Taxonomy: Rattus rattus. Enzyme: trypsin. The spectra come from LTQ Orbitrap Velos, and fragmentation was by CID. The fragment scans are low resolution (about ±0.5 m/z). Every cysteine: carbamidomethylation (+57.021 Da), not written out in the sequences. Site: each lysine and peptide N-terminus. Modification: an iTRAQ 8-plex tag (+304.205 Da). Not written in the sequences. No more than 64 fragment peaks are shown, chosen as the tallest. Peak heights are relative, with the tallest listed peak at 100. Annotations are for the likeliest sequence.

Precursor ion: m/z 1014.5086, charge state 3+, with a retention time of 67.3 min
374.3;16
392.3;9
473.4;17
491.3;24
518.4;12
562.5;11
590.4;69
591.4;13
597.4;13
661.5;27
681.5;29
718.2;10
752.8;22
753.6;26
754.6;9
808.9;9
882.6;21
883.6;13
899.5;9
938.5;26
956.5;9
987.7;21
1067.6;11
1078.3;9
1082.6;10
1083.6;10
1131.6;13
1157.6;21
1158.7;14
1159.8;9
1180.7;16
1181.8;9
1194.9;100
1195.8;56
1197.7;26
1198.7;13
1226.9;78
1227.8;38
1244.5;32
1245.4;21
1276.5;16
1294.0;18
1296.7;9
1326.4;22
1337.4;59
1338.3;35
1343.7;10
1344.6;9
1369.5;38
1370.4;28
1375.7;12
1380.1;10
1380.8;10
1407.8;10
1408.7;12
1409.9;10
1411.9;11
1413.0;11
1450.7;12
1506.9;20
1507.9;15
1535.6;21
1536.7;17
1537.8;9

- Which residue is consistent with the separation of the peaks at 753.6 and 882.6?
  The step is 129.0; glutamate (E) has residue mass 129.0 and matches it.

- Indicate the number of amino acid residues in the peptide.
  24 residues long.

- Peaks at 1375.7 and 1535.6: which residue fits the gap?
  The gap is 159.9, which matches cysteine (C) with carbamidomethylation, residue mass 160.0.

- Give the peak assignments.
  518.4 (b2); 597.4 (y5); 681.5 (b3); 753.6 (y7); 754.6 (y7 iso1); 882.6 (y8); 883.6 (y8 iso1); 1082.6 (y10); 1157.6 (b7); 1158.7 (b7 iso1); 1197.7 (y11); 1198.7 (y11 iso1); 1296.7 (y12); 1375.7 (b9); 1506.9 (y14); 1507.9 (y14 iso1); 1535.6 (b10); 1536.7 (b10 iso1)

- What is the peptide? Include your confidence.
  NVYPTYDFACPIVDSIEGVTHALR
Probability: 99%

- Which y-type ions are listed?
  y5, y7, y8, y10, y11, y12 and y14.